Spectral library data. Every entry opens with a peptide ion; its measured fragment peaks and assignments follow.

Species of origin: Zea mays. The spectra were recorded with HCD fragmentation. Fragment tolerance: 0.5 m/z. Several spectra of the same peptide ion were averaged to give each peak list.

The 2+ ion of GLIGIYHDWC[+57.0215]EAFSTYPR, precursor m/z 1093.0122
129.30 51
136.00 56
143.16 31 a2
147.13 31
175.19 45 y1
229.16 32
255.23 30 y2-17
272.20 42 y2
273.20 33
314.25 31
341.34 67 b4
342.26 35
401.35 46
426.31 49
454.30 32 b5
472.40 32
487.24 40
504.42 32
558.36 36
623.37 33 y5
635.42 30
671.51 34
726.53 37 a7
754.63 37 b7
785.14 95 y12(2+)
797.51 31
801.08 34
821.55 29
841.54 54 y7
857.52 39
858.47 30
866.47 56 y13(2+)
867.45 30
868.55 42
869.68 59 b8
928.53 45
929.67 40
951.72 66 y15(2+)
965.78 38
967.62 30
977.55 33
996.55 40
1007.68 30
1008.60 35
1010.56 42
1011.59 31
1027.63 36
1028.66 31
1029.82 79
1130.76 39 y9
1131.69 46
1167.76 38
1213.56 30
1316.67 100 y10
1317.72 61 y10 iso1
1416.86 32
1431.73 75 y11
1432.74 79 y11 iso1
1433.71 33
1568.76 76 y12
1569.73 78 y12 iso1
1570.80 31
1731.91 56 y13
1732.87 51 y13 iso1
Conf.: 99%

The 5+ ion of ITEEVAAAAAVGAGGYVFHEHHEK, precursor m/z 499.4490
129.51 21
136.06 63 immonium Y
143.12 52
169.13 22
197.25 21 b2-18
214.16 34
215.22 17
217.24 11
231.14 14
240.19 12
257.20 11
258.21 22 y2-18
259.13 15
267.17 20
275.23 12
276.20 16 y2
278.12 16
285.19 32
326.23 14 b3-18
342.23 13
358.14 13
360.20 24
378.31 16
386.23 18
408.70 12
413.29 37 y3
414.28 13 y3 iso1
441.33 12
459.30 17
473.35 26 b4
477.32 18
482.41 35 y7(2+)
531.93 33 y8(2+)
533.09 15
544.41 12 a5
550.39 27 y4
551.35 15
571.41 14
572.38 15 b5
583.17 16
597.51 18 b14-18(2+)
613.54 17 y9(2+)
641.85 16
642.48 16
643.43 16 b6
661.56 34
670.59 100 y11(2+)
671.54 19
672.45 12
679.43 25 y5
706.16 25 y12(2+)
714.49 19 b7
725.63 16
734.65 91 y13(2+)
735.56 21
784.21 23 y14(2+)
785.44 23 b8
816.47 34 y6
817.48 25
856.51 13 b9
963.52 48 y7
964.51 22 y7 iso1
1055.57 12
1062.55 16 y8
Conf.: 99%

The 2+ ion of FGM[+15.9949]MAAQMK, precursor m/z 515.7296
187.18 9 b2-18
278.22 33 y2
331.26 7
352.17 49 b3
388.27 14 y3-18
389.23 20 y3-17
402.26 22
407.26 14
442.31 4 y8(2+)
477.31 58 y4
478.28 13 y4 iso1
531.35 4 y5-17
673.42 6
679.43 100 y6
680.40 22 y6 iso1
689.41 18
762.48 23
819.47 59
820.48 18
826.45 21 y7
827.44 6 y7 iso1
883.47 51 y8
884.50 16
Conf.: 95%

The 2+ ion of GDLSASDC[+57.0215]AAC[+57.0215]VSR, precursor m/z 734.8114
129.24 11
157.08 5 y1-18
159.09 7
173.19 9 b2
175.12 14 y1
181.09 4
183.12 6
201.18 11
215.21 5
216.16 5
232.20 5
234.20 6
240.28 5
244.18 6 y2-18
254.17 4
260.10 6
262.23 20 y2
268.15 6 b3-18
286.17 12 b3
296.09 9
303.16 5
313.20 11
327.26 5
328.26 5
331.24 5
343.20 4 y3-18
345.22 5 a4
355.20 12 b4-18
361.26 15 y3
363.30 5
373.22 9 b4
381.28 6
400.25 4
412.24 5 y7(2+)
416.28 5 a5
426.30 7 b5-18
444.32 5 b5
465.32 4
474.39 4
492.36 5
505.37 4
521.33 24 y4
522.31 7 y4 iso1
592.36 34 y5
593.35 6 y5 iso1
663.42 29 y6
664.41 5 y6 iso1
678.68 6
687.44 7
716.54 5
823.46 57 y7
824.48 15 y7 iso1
938.48 44 y8
939.49 14 y8 iso1
1005.53 4
1007.58 6
1025.49 100 y9
1026.50 34 y9 iso1
1078.53 5 y10-18
1096.51 56 y10
1097.52 21 y10 iso1
1165.68 6
1183.59 37 y11
1184.58 14 y11 iso1
Conf.: 99%